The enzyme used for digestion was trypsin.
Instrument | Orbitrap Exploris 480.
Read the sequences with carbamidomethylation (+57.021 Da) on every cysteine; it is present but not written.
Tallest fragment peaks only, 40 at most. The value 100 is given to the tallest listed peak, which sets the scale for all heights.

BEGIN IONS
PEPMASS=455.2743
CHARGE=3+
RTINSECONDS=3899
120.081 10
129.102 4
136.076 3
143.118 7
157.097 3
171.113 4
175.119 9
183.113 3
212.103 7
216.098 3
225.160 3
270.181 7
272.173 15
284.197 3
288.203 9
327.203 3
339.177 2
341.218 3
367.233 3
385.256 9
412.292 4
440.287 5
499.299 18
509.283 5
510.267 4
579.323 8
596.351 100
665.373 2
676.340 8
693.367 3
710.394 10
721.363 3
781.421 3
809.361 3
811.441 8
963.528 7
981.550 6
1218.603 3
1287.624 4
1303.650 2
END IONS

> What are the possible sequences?
#1 VGILGLTNPNIPR [confident, 99%]

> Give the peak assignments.
596.351: y5 | 499.299: y4 | 272.173: y2 | 710.394: y6 | 175.119: y1 | 385.256: y3 | 811.441: y7 | 579.323: y5-NH3 | 963.528: y9-H2O | 143.118: int. GI-CO | 212.103: int. NP | 270.181: b3 | 981.550: y9 | 440.287: b5 | 171.113: int. GI | 412.292: a5 | 129.102: a2 | 284.197: int. GIL | 216.098: int. TN | 341.218: int. GILG | 157.097: b2 | 693.367: y6-NH3

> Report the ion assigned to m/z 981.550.
It is y9 at m/z 981.550: the last 9 residues (GLTNPNIPR), charge 1+.

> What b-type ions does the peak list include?
b2, b3 and b5.

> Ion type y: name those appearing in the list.
y1, y2, y3, y4, y5, y6, y7 and y9.